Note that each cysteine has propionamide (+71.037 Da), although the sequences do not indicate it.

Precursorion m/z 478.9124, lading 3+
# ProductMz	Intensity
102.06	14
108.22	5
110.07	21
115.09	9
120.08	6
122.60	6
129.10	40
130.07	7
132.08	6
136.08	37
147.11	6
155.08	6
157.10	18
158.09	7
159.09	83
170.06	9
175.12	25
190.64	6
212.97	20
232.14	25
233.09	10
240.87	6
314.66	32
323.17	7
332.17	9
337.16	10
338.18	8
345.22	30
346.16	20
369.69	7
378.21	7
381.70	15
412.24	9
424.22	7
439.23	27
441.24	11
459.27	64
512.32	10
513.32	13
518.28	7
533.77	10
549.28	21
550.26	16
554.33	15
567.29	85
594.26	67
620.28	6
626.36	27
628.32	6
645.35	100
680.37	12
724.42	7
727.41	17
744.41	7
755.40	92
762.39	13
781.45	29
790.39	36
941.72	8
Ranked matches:
1. SSHPGAGPVWNLGR (prob. 99%)
Explained intensity: 45% | Source protein: Methylmalonyl-CoA epimerase, mitochondrial (MCEE, Q2KIZ3) | Protein positions: 33-46 | Peptide ends: one end was not made by the enzyme | Stretches of unproven order: S1-G7
Peaks accounted for:
| m/z | ion |
|---|---|
| 110.07 | imm H |
| 155.08 | internal PG |
| 158.09 | y1-NH3 |
| 159.09 | imm W |
| 175.12 | y1 |
| 232.14 | y2 |
| 314.66 | y5-NH3^2 |
| 323.17 | y5^2 |
| 337.16 | b8-H2O^2 |
| 345.22 | y3 |
| 346.16 | b8^2 |
| 459.27 | y4 |
| 594.26 | b7 |
| 628.32 | y5-NH3 |
| 645.35 | y5 |
| 744.41 | y6 |
| 762.39 | a9 |
| 790.39 | b9 |

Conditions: The sample under study is from Bos taurus. Sample conditions: strain: German Holstein; material: kidney cortex and medulla; medium: total mixed ration, 15% crude protein. Digestion: trypsin. Mass spectrometer: Q Exactive HF.